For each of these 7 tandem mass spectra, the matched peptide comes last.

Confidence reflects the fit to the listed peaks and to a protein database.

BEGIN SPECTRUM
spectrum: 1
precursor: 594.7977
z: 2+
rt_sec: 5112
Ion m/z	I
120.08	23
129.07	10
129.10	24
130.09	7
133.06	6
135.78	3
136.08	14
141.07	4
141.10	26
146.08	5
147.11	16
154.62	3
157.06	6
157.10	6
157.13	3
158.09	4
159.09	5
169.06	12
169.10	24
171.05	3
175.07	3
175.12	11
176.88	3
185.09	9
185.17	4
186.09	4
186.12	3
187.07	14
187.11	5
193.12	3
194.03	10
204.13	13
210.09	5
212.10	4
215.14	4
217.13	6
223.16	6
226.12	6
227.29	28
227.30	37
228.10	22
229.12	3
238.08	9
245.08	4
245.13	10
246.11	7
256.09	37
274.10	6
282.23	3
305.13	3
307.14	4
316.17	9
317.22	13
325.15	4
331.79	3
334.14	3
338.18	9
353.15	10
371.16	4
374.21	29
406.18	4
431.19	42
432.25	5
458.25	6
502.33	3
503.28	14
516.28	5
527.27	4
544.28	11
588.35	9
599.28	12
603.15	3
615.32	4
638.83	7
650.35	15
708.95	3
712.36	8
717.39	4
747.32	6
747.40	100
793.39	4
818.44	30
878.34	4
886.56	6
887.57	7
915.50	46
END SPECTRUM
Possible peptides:
- (ac)-GSSPAPFADIGK (99%)
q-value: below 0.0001 | Residues whose order the peaks leave open: G1-S2
Peaks accounted for: 147.11 (y1); 204.13 (y2); 317.22 (y3); 432.25 (y4); 503.28 (y5); 650.35 (y6); 747.40 (y7); 374.21 (y7²⁺); 818.44 (y8); 915.50 (y9); 458.25 (y9²⁺); 187.07 (b2); 274.10 (b3); 371.16 (b4); 129.10 (y1-H2O); 130.09 (y1-NH3); 186.12 (y2-H2O); 187.11 (y2-NH3); 169.06 (b2-H2O); 256.09 (b3-H2O); 353.15 (b4-H2O); 246.11 (a3); 141.10 (int PA-CO); 157.06 (int SS-H2O); 157.10 (int SP-CO); 169.10 (int PA); 175.07 (int SS); 185.09 (int SP); 217.13 (int PF-CO); 229.12 (int DI); 245.13 (int PF); 316.17 (int APF); 334.14 (int FAD); 431.19 (int PFAD); 544.28 (int PFADI); 599.28 (int PAPFAD); 120.08 (imm. F)

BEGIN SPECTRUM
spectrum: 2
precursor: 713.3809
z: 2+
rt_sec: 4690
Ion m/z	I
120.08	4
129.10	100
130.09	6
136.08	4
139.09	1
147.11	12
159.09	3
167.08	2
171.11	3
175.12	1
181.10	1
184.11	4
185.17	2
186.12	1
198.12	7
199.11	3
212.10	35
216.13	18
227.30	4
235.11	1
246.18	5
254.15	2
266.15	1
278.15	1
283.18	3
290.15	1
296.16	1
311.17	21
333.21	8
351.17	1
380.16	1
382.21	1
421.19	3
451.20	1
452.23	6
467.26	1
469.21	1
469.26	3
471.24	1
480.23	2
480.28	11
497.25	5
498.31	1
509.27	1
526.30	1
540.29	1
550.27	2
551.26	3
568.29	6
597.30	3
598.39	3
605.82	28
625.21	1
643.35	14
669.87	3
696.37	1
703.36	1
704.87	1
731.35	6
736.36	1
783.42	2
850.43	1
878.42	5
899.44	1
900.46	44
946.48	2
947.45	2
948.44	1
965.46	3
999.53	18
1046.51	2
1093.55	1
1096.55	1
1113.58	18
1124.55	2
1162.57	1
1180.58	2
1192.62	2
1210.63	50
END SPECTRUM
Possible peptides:
- SKPNVWAYFSVK (99%)
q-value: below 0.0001 | Residues whose order the peaks leave open: W6-A7
Peaks accounted for: 147.11 (y1); 246.18 (y2); 333.21 (y3); 480.28 (y4); 643.35 (y5); 900.46 (y7); 999.53 (y8); 1113.58 (y9); 1210.63 (y10); 605.82 (y10²⁺); 669.87 (y11²⁺); 216.13 (b2); 526.30 (b5); 783.42 (b7); 946.48 (b8); 1093.55 (b9); 1180.58 (b10); 129.10 (y1-H2O); 130.09 (y1-NH3); 696.37 (y6-H2O); 1096.55 (y9-NH3); 1192.62 (y10-H2O); 597.30 (y10-NH3²⁺); 198.12 (b2-H2O); 199.11 (b2-NH3); 296.16 (b3-NH3); 509.27 (b5-NH3); 1162.57 (b10-H2O); 498.31 (a5); 704.87 (precursor-NH3²⁺); 184.11 (int PN-CO); 212.10 (int PN); 235.11 (int AY); 311.17 (int PNV); 421.19 (int WAY); 469.21 (int AYFS); 471.24 (int NVWA); 497.25 (int PNVW); 568.29 (int PNVWA); 731.35 (int PNVWAY); 120.08 (imm. F); 136.08 (imm. Y); 159.09 (imm. W)

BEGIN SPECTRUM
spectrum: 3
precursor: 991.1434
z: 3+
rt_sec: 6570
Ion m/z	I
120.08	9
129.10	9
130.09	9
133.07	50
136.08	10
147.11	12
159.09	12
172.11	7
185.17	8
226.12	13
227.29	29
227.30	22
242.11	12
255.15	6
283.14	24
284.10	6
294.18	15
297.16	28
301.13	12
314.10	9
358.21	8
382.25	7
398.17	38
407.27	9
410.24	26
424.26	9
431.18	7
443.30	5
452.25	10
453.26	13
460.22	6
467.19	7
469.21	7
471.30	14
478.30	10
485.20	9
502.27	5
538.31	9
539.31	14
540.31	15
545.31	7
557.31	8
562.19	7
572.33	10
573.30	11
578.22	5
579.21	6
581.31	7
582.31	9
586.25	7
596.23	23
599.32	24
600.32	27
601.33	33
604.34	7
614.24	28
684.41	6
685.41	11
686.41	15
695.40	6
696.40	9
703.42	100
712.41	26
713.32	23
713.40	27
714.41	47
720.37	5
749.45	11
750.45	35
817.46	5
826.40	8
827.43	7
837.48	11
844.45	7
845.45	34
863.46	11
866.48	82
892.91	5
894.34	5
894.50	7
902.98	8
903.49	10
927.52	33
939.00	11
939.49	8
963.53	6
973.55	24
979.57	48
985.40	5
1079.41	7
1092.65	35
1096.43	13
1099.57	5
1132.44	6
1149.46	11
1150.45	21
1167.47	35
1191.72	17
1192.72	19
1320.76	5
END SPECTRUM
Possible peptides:
- WNYDGSSTGQAPGQDSEVILYPQAIFK (99%)
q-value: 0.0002 | Residues whose order the peaks leave open: W1-N2, Y3-Q10, P12-S16, P22-Q23
Peaks accounted for: 147.11 (y1); 294.18 (y2); 407.27 (y3); 478.30 (y4); 703.42 (y6); 866.48 (y7); 979.57 (y8); 1092.65 (y9); 1191.72 (y10); 1320.76 (y11); 902.98 (y16²⁺); 301.13 (b2); 1096.43 (b10); 1167.47 (b11); 129.10 (y1-H2O); 130.09 (y1-NH3); 538.31 (y9-NH3²⁺); 695.40 (y12-H2O²⁺); 845.45 (y15-H2O²⁺); 284.10 (b2-NH3); 562.19 (b4-NH3); 1079.41 (b10-NH3); 1149.46 (b11-H2O); 1150.45 (b11-NH3); 226.12 (int APG); 283.14 (int PGQ); 297.16 (int QAP); 398.17 (int PGQD); 410.24 (int PQAI); 431.18 (int DSEV); 460.22 (int YPQA); 485.20 (int PGQDS); 502.27 (int LYPQ); 557.31 (int PQAIF); 614.24 (int PGQDSE); 120.08 (imm. F); 136.08 (imm. Y); 159.09 (imm. W); 903.49 (y16²⁺ iso1); 1192.72 (y10 iso1)

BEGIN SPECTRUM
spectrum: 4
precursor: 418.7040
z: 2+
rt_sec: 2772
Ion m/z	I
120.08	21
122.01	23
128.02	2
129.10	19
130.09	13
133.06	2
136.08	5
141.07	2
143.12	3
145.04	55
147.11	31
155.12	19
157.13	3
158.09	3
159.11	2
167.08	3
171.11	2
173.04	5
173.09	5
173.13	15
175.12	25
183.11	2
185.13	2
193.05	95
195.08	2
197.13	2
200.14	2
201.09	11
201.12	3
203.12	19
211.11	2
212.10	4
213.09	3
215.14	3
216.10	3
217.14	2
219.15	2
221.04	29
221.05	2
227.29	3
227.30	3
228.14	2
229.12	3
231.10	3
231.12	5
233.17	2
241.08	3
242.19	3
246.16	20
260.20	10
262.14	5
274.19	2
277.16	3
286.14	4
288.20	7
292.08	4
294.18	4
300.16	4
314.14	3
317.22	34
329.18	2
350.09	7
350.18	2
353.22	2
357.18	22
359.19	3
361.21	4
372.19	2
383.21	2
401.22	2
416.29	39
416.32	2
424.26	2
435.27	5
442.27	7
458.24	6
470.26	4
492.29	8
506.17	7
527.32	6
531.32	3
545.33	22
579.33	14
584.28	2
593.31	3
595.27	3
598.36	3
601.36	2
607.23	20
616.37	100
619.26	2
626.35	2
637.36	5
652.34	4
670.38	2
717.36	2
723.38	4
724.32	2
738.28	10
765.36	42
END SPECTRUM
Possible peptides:
- AC(mmts)AEVGIK (99%)
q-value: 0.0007 | Residues whose order the peaks leave open: none
Peaks accounted for: 147.11 (y1); 260.20 (y2); 317.22 (y3); 416.29 (y4); 545.33 (y5); 616.37 (y6); 765.36 (y7); 221.04 (b2); 292.08 (b3); 129.10 (y1-H2O); 130.09 (y1-NH3); 242.19 (y2-H2O); 527.32 (y5-H2O); 598.36 (y6-H2O); 193.05 (a2); 143.12 (int GI-CO); 171.11 (int GI); 173.09 (int AE-CO); 201.09 (int AE); 201.12 (int EV-CO); 211.11 (int EV-H2O); 229.12 (int EV); 286.14 (int EVG); 300.16 (int AEV); 350.09 (int C(mmts)AE); 357.18 (int AEVG)

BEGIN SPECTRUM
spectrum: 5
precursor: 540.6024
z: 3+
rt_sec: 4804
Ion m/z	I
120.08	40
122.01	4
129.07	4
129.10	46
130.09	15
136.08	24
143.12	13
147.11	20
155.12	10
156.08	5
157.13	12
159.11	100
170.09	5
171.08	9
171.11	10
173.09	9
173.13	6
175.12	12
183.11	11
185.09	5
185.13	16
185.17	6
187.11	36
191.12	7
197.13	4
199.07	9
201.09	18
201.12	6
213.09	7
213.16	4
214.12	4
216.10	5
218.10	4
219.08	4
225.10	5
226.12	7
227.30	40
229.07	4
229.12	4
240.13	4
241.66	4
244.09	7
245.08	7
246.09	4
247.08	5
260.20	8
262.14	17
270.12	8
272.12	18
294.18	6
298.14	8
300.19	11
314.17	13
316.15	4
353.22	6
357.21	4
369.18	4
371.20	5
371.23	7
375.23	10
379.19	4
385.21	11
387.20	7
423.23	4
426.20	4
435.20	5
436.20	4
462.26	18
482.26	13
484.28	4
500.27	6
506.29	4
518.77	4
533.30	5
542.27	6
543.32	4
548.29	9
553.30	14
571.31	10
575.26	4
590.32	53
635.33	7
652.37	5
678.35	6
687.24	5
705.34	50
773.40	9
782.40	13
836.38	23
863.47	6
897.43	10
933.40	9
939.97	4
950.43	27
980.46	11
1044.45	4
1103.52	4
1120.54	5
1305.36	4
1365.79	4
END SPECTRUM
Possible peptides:
- SVLAEAVNMDGASLDK (99%)
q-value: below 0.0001 | Residues whose order the peaks leave open: S1-V2
Peaks accounted for: 147.11 (y1); 262.14 (y2); 375.23 (y3); 462.26 (y4); 533.30 (y5); 590.32 (y6); 705.34 (y7); 836.38 (y8); 950.43 (y9); 1120.54 (y11); 187.11 (b2); 300.19 (b3); 371.23 (b4); 500.27 (b5); 571.31 (b6); 129.10 (y1-H2O); 130.09 (y1-NH3); 357.21 (y3-H2O); 933.40 (y9-NH3); 353.22 (b4-H2O); 482.26 (b5-H2O); 553.30 (b6-H2O); 652.37 (b7-H2O); 159.11 (a2); 543.32 (a6); 129.07 (int GA); 143.12 (int AV-CO); 157.13 (int LA-CO); 171.11 (int AV); 173.09 (int AE-CO); 173.13 (int SL-CO); 183.11 (int SL-H2O); 185.13 (int LA); 185.17 (int VL-CO); 201.09 (int AE); 201.12 (int SL); 213.16 (int VL); 214.12 (int VN); 216.10 (int GAS); 218.10 (int NM-CO); 219.08 (int MD-CO); 229.12 (int LD); 244.09 (int DGA); 246.09 (int NM); 247.08 (int MD); 272.12 (int AEA); 298.14 (int SLD-H2O); 314.17 (int LAE); 316.15 (int SLD); 371.20 (int AEAV); 385.21 (int LAEA)

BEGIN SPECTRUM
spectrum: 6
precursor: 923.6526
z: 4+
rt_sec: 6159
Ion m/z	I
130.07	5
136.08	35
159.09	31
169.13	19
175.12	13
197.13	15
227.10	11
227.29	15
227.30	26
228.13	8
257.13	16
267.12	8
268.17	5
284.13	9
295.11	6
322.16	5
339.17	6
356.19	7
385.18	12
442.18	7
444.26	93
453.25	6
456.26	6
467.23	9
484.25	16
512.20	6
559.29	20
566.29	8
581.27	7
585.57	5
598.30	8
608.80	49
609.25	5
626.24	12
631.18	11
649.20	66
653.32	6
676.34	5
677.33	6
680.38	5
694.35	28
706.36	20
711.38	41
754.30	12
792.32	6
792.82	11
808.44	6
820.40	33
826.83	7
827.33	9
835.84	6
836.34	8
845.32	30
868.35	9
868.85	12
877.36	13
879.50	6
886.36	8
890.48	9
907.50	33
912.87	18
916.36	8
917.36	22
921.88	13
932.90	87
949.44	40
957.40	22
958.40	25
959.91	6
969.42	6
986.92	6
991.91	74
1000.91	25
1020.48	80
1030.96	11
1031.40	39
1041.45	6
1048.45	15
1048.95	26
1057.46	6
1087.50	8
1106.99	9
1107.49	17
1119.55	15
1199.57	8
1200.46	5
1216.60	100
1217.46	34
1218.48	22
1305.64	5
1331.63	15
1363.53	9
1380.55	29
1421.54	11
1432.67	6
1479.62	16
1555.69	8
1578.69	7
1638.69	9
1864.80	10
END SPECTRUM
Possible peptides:
- MYFLTAHHC(mmts)GM(ox)GTASTAASIVVYWNYQNSTC(mmts)R (98%)
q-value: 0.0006 | Residues whose order the peaks leave open: M1-Y2, L4-A14, S29-C31
Peaks accounted for: 175.12 (y1); 512.20 (y4); 626.24 (y5); 754.30 (y6); 917.36 (y7); 1031.40 (y8); 609.25 (y9²⁺); 1380.55 (y10); 1479.62 (y11); 1578.69 (y12); 295.11 (b2); 442.18 (b3); 792.32 (b14²⁺); 835.84 (b15²⁺); 886.36 (b16²⁺); 921.88 (b17²⁺); 957.40 (b18²⁺); 1000.91 (b19²⁺); 1057.46 (b20²⁺); 1106.99 (b21²⁺); 1200.46 (y9-NH3); 1363.53 (y10-NH3); 826.83 (b15-H2O²⁺); 877.36 (b16-H2O²⁺); 912.87 (b17-H2O²⁺); 991.91 (b19-H2O²⁺); 1048.45 (b20-H2O²⁺); 267.12 (a2); 136.08 (imm. Y); 159.09 (imm. W); 827.33 (b15-H2O²⁺ iso1); 836.34 (b15²⁺ iso1); 1048.95 (b20-H2O²⁺ iso1); 1107.49 (b21²⁺ iso1)

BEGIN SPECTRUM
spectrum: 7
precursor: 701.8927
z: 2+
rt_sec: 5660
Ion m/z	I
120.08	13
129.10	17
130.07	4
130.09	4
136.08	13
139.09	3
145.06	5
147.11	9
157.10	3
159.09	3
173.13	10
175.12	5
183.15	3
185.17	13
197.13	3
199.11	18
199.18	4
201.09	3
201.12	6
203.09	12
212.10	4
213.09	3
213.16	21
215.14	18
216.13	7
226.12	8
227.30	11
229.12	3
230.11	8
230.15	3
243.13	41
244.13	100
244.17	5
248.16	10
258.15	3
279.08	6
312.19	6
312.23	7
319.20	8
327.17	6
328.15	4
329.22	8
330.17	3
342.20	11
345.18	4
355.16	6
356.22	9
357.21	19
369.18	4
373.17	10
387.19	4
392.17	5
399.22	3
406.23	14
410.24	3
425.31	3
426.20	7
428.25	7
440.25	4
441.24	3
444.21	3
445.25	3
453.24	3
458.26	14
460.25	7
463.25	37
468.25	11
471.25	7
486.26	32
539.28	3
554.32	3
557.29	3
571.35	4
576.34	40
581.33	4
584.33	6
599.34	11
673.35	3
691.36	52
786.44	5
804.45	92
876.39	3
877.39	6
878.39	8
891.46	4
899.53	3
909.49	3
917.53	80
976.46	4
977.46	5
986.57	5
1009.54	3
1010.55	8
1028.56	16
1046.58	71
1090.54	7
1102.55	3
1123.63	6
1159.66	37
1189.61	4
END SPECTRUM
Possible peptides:
- SGVLEIIDIGSATK (99%)
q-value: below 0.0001 | Residues whose order the peaks leave open: S1-G2
Peaks accounted for: 147.11 (y1); 248.16 (y2); 319.20 (y3); 406.23 (y4); 463.25 (y5); 576.34 (y6); 691.36 (y7); 804.45 (y8); 917.53 (y9); 1046.58 (y10); 1159.66 (y11); 145.06 (b2); 244.13 (b3); 357.21 (b4); 486.26 (b5); 599.34 (b6); 129.10 (y1-H2O); 130.09 (y1-NH3); 230.15 (y2-H2O); 445.25 (y5-H2O); 673.35 (y7-H2O); 786.44 (y8-H2O); 899.53 (y9-H2O); 1028.56 (y10-H2O); 226.12 (b3-H2O); 468.25 (b5-H2O); 581.33 (b6-H2O); 216.13 (a3); 329.22 (a4); 458.26 (a5); 571.35 (a6); 157.10 (int GV); 185.17 (int VL-CO); 201.12 (int ID-CO); 213.16 (int VL); 215.14 (int LE-CO); 229.12 (int ID); 243.13 (int LE); 258.15 (int IGS); 342.20 (int VLE); 356.22 (int LEI); 373.17 (int DIGS); 399.22 (int GVLE); 471.25 (int EIID)

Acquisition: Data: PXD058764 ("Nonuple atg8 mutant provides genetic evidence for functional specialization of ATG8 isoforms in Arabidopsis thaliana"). Derived from Arabidopsis thaliana. The study tests whether the nine ATG8 isoforms of Arabidopsis thaliana have specialised functions, using a nonuple atg8 mutant complemented with single isoforms. Proximity labelling proteomics (TurboID fused to ATG8A or ATG8H, with TurboID alone as control) in seedlings under nitrogen starvation or control medium identifies isoform-specific interactors. Sample details: strain: Col-0; material: seedlings, 7-day-old; extract: streptavidin pull-down of biotinylated proteins, on-bead trypsin digest. Digest: trypsin. Instrument and fragmentation method: Orbitrap Exploris 480, HCD.